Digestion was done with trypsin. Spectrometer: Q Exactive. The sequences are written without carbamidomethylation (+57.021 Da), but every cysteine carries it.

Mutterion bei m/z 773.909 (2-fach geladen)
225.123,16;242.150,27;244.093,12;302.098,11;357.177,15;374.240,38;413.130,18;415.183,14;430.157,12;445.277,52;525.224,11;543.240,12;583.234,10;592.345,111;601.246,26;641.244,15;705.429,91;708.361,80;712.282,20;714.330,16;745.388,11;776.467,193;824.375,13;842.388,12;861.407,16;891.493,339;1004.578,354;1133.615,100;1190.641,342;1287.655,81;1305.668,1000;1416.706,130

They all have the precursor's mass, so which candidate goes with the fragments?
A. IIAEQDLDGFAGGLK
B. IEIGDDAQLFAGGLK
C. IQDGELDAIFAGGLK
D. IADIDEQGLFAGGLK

C fits best. Totals of matched b and y ions: 3 for A, 6 for B, 14 for C and 5 for D.

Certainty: very high, 99%
Explained peaks: y4 (374.240) | y5 (445.277) | y6 (592.345) | y7 (705.429) | y8 (776.467) | y9 (891.493) | y10 (1004.578) | y11 (1133.615) | y12 (1190.641) | y13 (1305.668) | b2 (242.150) | b3 (357.177) | b5 (543.240) | b8 (842.388) | y13-H2O (1287.655) | y14-NH3 (1416.706) | y14-H2O++ (708.361) | b2-NH3 (225.123) | b8-H2O (824.375) | int QD (244.093) | int DGE (302.098) | int DGEL (415.183) | int QDGE (430.157)